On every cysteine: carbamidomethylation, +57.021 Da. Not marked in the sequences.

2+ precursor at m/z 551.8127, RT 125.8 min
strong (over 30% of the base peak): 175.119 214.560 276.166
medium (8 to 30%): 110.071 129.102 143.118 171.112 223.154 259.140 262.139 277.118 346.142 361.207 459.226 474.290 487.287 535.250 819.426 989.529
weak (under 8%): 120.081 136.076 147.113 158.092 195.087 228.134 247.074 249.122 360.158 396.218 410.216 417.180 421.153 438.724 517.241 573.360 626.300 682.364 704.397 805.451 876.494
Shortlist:
#1 LGLDMVIVDK (confidence 99%)
PTMs: none
Bonds covered: 9 of 9
Precursor neutral mass: 1101.611 Da
Fragment annotation:
y(1)-H2O: 129.102
a(2): 143.118
y(1): 147.113
b(2): 171.112
y(2): 262.139
DMV internal: 346.142
LDM internal: 360.158
y(3): 361.207
y(7)^2+: 410.216
GLDM internal: 417.180
LDMV internal: 459.226
y(4): 474.290
y(5): 573.360
y(6): 704.397
y(7): 819.426
y(9): 989.529

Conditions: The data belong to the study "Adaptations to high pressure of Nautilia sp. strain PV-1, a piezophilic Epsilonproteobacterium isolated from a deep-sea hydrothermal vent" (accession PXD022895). The specimen is from Nautilia sp. PV-1. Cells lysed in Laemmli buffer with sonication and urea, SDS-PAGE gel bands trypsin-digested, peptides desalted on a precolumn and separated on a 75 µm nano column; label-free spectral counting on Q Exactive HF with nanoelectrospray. Experimental condition: strain: PV-1; material: cells; genome: NZ_CP026530. The proteins had been digested by trypsin. Measured on Q Exactive HF.